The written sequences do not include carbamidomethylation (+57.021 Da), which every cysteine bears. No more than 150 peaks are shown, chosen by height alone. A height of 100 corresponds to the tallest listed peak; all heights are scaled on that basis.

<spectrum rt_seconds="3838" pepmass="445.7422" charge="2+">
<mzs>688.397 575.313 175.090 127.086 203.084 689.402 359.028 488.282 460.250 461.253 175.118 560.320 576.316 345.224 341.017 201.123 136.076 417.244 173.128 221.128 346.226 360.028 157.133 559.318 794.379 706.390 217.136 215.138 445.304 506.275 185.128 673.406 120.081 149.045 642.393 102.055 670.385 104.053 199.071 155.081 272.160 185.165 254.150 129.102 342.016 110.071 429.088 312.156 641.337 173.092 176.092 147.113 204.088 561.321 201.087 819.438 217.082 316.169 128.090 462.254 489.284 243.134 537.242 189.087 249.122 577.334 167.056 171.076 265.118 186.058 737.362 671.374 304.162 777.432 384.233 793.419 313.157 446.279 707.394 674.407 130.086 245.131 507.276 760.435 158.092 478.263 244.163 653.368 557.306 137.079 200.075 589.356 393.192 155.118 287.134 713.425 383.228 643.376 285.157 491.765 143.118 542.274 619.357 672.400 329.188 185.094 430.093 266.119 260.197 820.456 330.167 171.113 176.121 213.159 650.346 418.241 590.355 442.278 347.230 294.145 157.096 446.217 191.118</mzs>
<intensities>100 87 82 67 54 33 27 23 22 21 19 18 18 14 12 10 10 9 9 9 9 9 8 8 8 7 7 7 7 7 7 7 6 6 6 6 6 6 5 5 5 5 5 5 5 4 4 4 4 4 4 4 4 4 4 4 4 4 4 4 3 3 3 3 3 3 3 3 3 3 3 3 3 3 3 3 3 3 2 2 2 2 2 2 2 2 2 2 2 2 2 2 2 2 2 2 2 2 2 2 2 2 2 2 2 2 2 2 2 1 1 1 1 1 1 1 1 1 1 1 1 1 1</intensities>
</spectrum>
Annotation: 102.06 is imm E; 104.05 is imm M; 157.13 is internal-AL-CO; 158.09 is y(1)-NH3; 173.13 is internal-LS-CO; 175.09 is a(2); 175.12 is y(1); 176.09 is a(2)+i; 176.12 is y(1)+i; 185.13 is internal-AL; 201.12 is internal-LS; 203.08 is b(2); 204.09 is b(2)+i; 215.14 is internal-LE-CO; 217.14 is internal-ML-CO; 243.13 is internal-LE; 245.13 is internal-ML; 254.15 is internal-LSA-H2O; 272.16 is internal-LSA; 287.13 is y(2)-NH3; 304.16 is y(2); 316.17 is b(3); 417.24 is y(3); 488.28 is y(4); 489.28 is y(4)+i; 557.31 is y(5)-H2O; 575.31 is y(5); 576.32 is y(5)+i; 670.39 is y(6)-H2O; 671.37 is y(6)-NH3; 688.40 is y(6); 689.40 is y(6)+i; 819.44 is y(7)
Matches:
* AMLSALER [99%]
Molecular formula: C37H67N11O12S
Calculated mass: 889.4691 Da

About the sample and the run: The digest was prepared with trypsin. How were the spectra acquired? On Orbitrap Exploris 480, using HCD.